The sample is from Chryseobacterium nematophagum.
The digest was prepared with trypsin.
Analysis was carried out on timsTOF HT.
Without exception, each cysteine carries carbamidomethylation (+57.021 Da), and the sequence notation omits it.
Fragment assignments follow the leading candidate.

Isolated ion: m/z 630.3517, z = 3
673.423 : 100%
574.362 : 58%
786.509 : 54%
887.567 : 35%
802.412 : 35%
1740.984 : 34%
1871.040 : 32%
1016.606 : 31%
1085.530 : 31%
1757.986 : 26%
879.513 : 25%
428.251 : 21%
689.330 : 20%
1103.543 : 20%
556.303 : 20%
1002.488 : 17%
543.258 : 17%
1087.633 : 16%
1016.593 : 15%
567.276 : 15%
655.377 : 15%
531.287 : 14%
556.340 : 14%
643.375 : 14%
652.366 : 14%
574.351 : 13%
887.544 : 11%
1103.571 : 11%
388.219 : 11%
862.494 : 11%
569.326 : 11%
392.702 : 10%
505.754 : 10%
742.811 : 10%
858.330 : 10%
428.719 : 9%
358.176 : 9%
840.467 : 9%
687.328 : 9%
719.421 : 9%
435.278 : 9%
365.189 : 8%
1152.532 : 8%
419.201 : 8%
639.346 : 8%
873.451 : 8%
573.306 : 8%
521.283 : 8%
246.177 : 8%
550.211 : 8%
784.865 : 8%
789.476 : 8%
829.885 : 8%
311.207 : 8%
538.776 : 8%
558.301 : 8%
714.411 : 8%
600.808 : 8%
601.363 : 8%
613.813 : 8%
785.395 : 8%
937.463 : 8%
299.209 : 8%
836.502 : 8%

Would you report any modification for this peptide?
No modification to report.

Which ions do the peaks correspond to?
246.177: y2 +VK
574.351: y5 +NLT
673.423: y6 +V
786.509: y7 +L
887.567: y8 +T
1016.593: y9 +E
1087.633: y10 +A
1757.986: y16
879.513: y16++
689.330: b6
802.412: b7 +L
873.451: b8 +A
1002.488: b9 +E
1103.543: b10 +T
556.340: y5-H2O
435.278: y8-H2O++
1740.984: y16-NH3
785.395: b7-NH3
392.702: b7-H2O++
428.719: b8-NH3++
1085.530: b10-H2O
543.258: b10-H2O++
428.251: int TLVN

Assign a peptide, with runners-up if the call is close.
MSDLKNLAETLVNLTVK
P(correct): 99%

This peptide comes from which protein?
Large ribosomal subunit protein bL12 (rplL, A0A3M7L5P5), residues 1 to 17.